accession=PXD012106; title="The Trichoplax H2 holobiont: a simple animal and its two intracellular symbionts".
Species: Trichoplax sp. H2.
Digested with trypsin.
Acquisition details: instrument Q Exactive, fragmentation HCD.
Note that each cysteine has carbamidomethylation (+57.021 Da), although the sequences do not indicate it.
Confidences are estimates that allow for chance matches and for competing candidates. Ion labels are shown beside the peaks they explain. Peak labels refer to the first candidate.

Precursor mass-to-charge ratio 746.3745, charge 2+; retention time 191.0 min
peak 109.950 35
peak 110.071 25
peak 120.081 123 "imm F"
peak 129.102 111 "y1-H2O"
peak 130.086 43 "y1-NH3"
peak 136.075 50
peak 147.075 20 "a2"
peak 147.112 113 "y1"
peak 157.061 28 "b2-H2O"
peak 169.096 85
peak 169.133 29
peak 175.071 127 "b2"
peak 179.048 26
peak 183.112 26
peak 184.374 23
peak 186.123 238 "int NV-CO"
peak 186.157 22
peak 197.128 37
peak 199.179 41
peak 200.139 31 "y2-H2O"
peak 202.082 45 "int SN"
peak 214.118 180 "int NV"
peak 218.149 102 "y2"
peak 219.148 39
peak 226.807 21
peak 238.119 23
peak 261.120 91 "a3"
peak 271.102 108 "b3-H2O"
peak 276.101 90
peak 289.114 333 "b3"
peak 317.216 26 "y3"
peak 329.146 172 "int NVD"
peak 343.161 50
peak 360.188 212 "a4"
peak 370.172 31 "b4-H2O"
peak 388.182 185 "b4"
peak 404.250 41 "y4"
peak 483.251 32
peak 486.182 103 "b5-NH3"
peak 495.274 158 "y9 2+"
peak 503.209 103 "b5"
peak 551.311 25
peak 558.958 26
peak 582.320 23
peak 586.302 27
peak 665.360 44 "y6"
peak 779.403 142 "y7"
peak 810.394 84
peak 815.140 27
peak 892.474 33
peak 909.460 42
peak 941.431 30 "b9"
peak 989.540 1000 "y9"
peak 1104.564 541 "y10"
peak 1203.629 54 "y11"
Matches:
* SSNVDPLNNFSVAK, 99%
Mass error: -1.4 ppm
Matched intensity: 83%
Backbone bonds with an ion: 11 of 13
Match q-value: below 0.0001
Measured neutral mass: 1490.734 Da
Order taken from the database: P6-L7